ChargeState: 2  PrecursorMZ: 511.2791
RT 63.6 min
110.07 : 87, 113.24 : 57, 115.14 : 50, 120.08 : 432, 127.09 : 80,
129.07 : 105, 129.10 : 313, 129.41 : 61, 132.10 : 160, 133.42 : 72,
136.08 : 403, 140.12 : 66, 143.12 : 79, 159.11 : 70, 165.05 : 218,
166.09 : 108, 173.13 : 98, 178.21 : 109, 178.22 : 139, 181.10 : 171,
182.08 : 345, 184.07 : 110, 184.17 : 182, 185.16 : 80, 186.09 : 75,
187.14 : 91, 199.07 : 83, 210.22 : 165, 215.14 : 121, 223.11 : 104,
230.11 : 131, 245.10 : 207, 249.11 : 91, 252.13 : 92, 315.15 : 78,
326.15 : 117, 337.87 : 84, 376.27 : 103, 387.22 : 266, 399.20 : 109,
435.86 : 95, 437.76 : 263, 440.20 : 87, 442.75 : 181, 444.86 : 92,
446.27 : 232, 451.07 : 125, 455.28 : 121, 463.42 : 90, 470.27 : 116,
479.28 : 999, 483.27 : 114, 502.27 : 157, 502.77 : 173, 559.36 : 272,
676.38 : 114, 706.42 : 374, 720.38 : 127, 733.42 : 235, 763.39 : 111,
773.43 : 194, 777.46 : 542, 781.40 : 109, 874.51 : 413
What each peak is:
120.08 → immonium F
132.10 → y1
181.10 → b2-CH4SO
245.10 → b2
252.13 → b3-CH4SO
399.20 → b4-CH4SO
437.76 → y8^2
446.27 → y4
479.28 → parent-CH4SO^2
502.27 → parent-H2O^2
502.77 → parent-H2O^2 M+1
559.36 → y5
706.42 → y6
777.46 → y7
874.51 → y8
Assignment: M(ox)PAFLRSAL (confident, 99%)
Modified residues: oxidation on M1
Elemental formula: C46H76N12O12S
Cleavages seen: 6 of 8
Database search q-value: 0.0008
Protein: U3 small nucleolar RNA-associated protein 4 homolog (UTP4, Q969X6)
Species: Homo sapiens
Measured neutral mass: 1020.544 Da
Order not shown by the fragments: R6-A8

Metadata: Sample: Homo sapiens. The study maps HLA class I peptides presented by primary hepatocytes isolated from liver tissue of patients with HBV infection and/or hepatocellular carcinoma, to find HBV-derived and tumour-associated antigen peptides for immunotherapy. Hepatocytes from tumour-free and tumour tissues were isolated without perfusion, HLA-I complexes were immunoprecipitated, and the eluted peptides were identified by LC-MS/MS. Experimental condition: extract: HLA-I bound peptides (immunoprecipitation). No digest: the peptides were measured without adding a protease. Measured on Orbitrap Fusion Lumos (HCD).